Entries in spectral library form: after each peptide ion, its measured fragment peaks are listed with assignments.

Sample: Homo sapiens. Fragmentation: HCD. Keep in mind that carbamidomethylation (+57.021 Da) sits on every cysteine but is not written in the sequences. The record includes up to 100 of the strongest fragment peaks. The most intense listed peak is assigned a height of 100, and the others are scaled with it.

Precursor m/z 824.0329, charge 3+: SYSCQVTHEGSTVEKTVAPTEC
[101.071, 4] Imm-Q
[102.055, 9] Imm-E
[105.066, 3]
[110.072, 7] Imm-H
[116.017, 8]
[120.081, 4]
[129.066, 9]
[129.102, 23]
[130.086, 2]
[133.043, 28] Imm-C(cam)
[134.027, 2]
[136.076, 21] Imm-Y
[141.102, 4] int AP-28
[144.011, 3]
[147.113, 2]
[155.081, 2]
[155.118, 6]
[160.075, 3]
[162.022, 27]
[169.097, 4] int AP
[171.113, 6] int VA
[173.128, 6] int VT-28
[175.119, 3]
[178.086, 7]
[179.048, 100] y1
[181.044, 3]
[181.061, 13]
[181.097, 13] int PT-18
[199.108, 8] int PT
[201.123, 6] int VT
[213.086, 3] int TE-18
[223.107, 84] a2
[228.134, 2] int QV
[231.098, 4] int TE
[239.114, 4] int TH
[240.134, 8] int EK-18
[244.075, 5]
[248.069, 6] int SC
[251.102, 17] b2
[252.134, 4] int APT-18
[258.144, 5] int EK
[267.108, 3] int HE
[270.144, 3] int APT
[272.071, 3]
[272.160, 2] int TVA
[289.096, 5] int CQ
[290.080, 50] y2-18
[308.091, 12] y2
[310.139, 13] a3
[311.172, 2] int QVT-18
[320.124, 2] b3-18
[328.150, 12] int PTE
[329.184, 5] int QVT
[338.134, 5] b3
[368.155, 3] int THE
[376.129, 7] int SCQ
[381.176, 2]
[382.243, 2]
[391.127, 4] y3-18
[399.187, 6] int APTE
[400.255, 5] int KTVA
[401.111, 3]
[409.140, 5] y3
[419.122, 3]
[440.249, 2]
[480.155, 2] b4-18
[488.180, 6] y4-18
[506.191, 35] y4
[529.297, 2]
[577.230, 12] y5
[626.224, 2] b5
[694.313, 2]
[712.320, 2]
[713.313, 2]
[841.373, 3]
[842.351, 4]
[879.889, 2]
[880.389, 3]
[888.891, 5] b16-18^2+
[897.900, 2] b16^2+
[898.396, 4] b16^2+ isotope
[899.378, 3]
[939.438, 2]
[945.386, 2] b8-18
[963.402, 3] b8
[969.452, 2]
[1016.477, 3] y9-18
[1034.480, 3] y9
[1052.451, 2]
[1092.443, 4] b9
[1149.462, 3] b10
[1301.526, 2]
[1315.559, 3]
[1319.532, 2] b12-18
[1320.535, 3] b12-18 isotope
[1418.598, 3] b13-18
[1436.611, 3] b13
[1565.644, 5] b14
[1582.674, 2]
[1583.650, 3]
Probability correct: 0.99

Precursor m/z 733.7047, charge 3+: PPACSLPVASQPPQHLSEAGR
[195.113, 3] b2
[216.098, 3] int SQ
[219.127, 3]
[266.149, 3] b3
[268.166, 3] int PVA
[303.177, 5] y3
[323.171, 5] int QPP
[332.211, 2]
[337.187, 2]
[362.178, 13]
[385.200, 3] y7^2+
[395.519, 3]
[404.852, 4]
[411.712, 4]
[426.179, 5] b4
[427.870, 12]
[432.224, 2] y4
[437.203, 11]
[440.719, 3] y8-17^2+
[447.230, 12]
[455.257, 2]
[460.226, 3]
[469.553, 9]
[481.742, 3]
[483.256, 3] int PVASQ
[484.795, 2]
[490.748, 5]
[497.762, 12]
[498.270, 10]
[501.903, 5]
[504.247, 2]
[504.748, 3]
[509.290, 3]
[513.213, 3] b5
[518.246, 2]
[519.252, 10] y5
[519.323, 3]
[546.283, 100] y10^2+
[557.814, 3]
[581.820, 3]
[582.321, 4]
[598.300, 5] a6
[601.311, 2] y11-18^2+
[601.802, 6] y11-17^2+
[606.339, 2]
[606.770, 3]
[608.285, 7] b6-18
[626.296, 24] b6
[632.336, 11] y6
[654.334, 2]
[665.371, 3]
[684.394, 5]
[684.926, 16]
[689.347, 3] y13^2+
[695.397, 2]
[699.321, 2]
[700.734, 4]
[701.045, 3]
[701.353, 4] y20^3+
[702.028, 2]
[727.428, 3]
[727.702, 4] precursor-18^3+
[727.917, 2]
[728.031, 8] precursor-17^3+
[769.394, 12] y7
[778.402, 2] y15-18^2+
[778.895, 2] y15-17^2+
[784.385, 2] b15^2+
[787.407, 11] y15^2+
[794.422, 2] a8
[802.385, 3]
[822.416, 23] b8
[865.455, 2] a9
[880.430, 2] y8-17
[893.453, 13] b9
[897.452, 6] y8
[898.468, 3]
[949.466, 2]
[962.475, 8] b10-18
[980.488, 6] b10
[994.507, 37] y9
[997.011, 2]
[997.508, 5]
[1017.573, 3]
[1037.657, 3]
[1051.530, 2] y20^2+
[1073.532, 2]
[1074.527, 3] y10-17
[1080.550, 2] a11
[1090.535, 6] b11-18
[1091.557, 67] y10
[1108.544, 18] b11
[1114.615, 2]
[1162.621, 3]
[1163.633, 5]
[1202.595, 2] y11-17
[1219.618, 2] y11
[1226.610, 4]
[1306.642, 3] y12
[1573.801, 2] y15
Probability correct: 0.99